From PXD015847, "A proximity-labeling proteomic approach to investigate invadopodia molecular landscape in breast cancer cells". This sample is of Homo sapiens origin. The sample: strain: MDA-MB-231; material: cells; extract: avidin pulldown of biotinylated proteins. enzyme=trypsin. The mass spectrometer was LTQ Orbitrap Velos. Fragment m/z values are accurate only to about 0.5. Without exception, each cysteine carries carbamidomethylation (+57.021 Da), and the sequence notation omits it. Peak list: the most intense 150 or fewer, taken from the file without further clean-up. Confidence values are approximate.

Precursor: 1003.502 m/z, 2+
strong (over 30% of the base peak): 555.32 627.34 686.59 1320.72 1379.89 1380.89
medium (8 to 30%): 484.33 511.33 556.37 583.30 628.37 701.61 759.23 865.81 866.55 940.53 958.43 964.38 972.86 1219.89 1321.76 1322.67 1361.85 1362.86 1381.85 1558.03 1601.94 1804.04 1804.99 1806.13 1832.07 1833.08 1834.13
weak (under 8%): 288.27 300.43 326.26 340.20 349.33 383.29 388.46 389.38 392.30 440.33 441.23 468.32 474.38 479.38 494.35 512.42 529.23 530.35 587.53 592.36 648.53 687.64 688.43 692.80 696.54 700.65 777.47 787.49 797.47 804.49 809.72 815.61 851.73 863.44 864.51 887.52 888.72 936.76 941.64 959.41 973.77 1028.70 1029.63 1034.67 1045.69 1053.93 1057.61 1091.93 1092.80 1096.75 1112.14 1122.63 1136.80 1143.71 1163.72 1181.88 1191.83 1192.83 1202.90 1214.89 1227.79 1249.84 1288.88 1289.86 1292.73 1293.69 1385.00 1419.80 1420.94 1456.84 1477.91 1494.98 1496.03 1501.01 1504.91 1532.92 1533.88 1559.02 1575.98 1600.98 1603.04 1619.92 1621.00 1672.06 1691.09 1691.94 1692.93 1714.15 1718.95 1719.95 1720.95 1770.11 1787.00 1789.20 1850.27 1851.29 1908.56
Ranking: {"FQLTDCQIYEVLSVIR plus a sodium ion in place of a proton (+21.982 Da), site not determined": 0.90}
Protein match: Dihydropyrimidinase-related protein 2 (DPYSL2, Q16555) | Protein positions: 174-189 | Taxon: Homo sapiens | Observed mass: 2004.989 Da
Fragment matches:
ion	m/z
y2	288.27
y4	474.38
y5	587.53
y6	686.59
y7	815.61
y10	1219.89
y11	1379.89
y12++	759.23
b3	389.38
b5	627.34
b6	787.49
b8	1028.70
b10	1320.72
b11	1419.80
b12	1532.92
b13	1619.92
b14	1718.95
b15	1832.07
y10-NH3	1202.90
y11-H2O	1361.85
y11-NH3	1362.86
y13-NH3	1600.98
b13-H2O	1601.94
a7	887.52
a10	1292.73
a15	1804.04
b5 iso1	628.37
y6 iso1	687.64
b10 iso1	1321.76
y11 iso1	1380.89
b11 iso1	1420.94
b12 iso1	1533.88
b13-H2O iso1	1603.04
b14 iso1	1719.95